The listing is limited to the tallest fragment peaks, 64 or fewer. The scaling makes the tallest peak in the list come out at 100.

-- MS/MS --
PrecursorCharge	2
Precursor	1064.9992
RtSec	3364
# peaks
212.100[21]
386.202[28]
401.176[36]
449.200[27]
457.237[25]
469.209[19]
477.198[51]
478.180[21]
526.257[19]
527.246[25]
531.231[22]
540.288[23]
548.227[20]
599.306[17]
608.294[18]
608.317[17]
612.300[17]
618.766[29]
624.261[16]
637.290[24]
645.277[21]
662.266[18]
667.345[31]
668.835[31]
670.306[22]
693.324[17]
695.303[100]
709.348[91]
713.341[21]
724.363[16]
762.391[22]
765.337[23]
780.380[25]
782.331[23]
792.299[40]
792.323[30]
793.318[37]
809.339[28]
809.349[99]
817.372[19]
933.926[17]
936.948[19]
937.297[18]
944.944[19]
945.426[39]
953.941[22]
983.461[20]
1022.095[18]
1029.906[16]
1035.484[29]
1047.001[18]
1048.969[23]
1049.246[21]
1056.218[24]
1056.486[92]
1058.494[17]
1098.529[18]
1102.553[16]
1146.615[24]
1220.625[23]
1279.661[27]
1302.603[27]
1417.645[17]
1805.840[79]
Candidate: AEEFAFNPSQDLATGNLTGF, 90%
Intensity explained: 39%; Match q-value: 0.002; Measured neutral mass: 2127.984 Da
Identified fragments: 386.202 = internal TGNL; 449.200 = a4; 477.198 = b4; 548.227 = b5; 608.294 = y6; 612.300 = internal PSQDLA; 695.303 = b6; 709.348 = y7; 762.391 = y8-H2O; 780.380 = y8; 792.323 = b7-NH3; 809.349 = b7; 1056.486 = precursor-NH3++; 1417.645 = y14-NH3; 1805.840 = b17

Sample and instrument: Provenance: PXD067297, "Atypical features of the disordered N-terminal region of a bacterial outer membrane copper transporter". The sample derives from Caulobacter vibrioides NA1000. Conditions of this sample: strain: NA1000; medium: PYE. Protein cleavage by trypsin. MS/MS acquired on timsTOF Pro.